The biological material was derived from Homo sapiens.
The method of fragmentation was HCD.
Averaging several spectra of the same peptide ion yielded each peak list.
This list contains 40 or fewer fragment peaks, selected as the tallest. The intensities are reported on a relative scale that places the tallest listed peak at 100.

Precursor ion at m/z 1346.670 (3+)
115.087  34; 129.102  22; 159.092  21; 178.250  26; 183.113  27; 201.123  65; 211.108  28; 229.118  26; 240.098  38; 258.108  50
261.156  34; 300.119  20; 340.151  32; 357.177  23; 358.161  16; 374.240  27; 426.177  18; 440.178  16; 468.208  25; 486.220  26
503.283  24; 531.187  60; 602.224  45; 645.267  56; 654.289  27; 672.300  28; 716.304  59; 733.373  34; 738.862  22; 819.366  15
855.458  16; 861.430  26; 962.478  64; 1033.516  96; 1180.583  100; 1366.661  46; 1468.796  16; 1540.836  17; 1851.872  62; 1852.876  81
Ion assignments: 261.156 (y2) | 374.240 (y3) | 503.283 (y4) | 733.373 (y6) | 861.430 (y7) | 962.478 (y8) | 1033.516 (y9) | 1180.583 (y10) | 1366.661 (y11) | 1851.872 (y15) | 129.102 (y1-H2O) | 738.862 (y12-H2O(2+)) | 340.151 (internal-EVE-H2O) | 357.177 (internal-LNE) | 358.161 (internal-EVE) | 486.220 (internal-EVEQ) | 159.092 (imm W) | 1852.876 (y15 iso1)
Potential peptides:
1. VLNETRNQYEALVETNRREVEQWFATQTEELNK	probable, 90%
Modifications: none
Molecular formula: C174H273N51O60
Protein: Keratin, type I cuticular Ha3-II (KRT33B, Q14525)
Location: 224-256
Order taken from the database: V1-R18, E19-Q22, T28-E29, N32-K33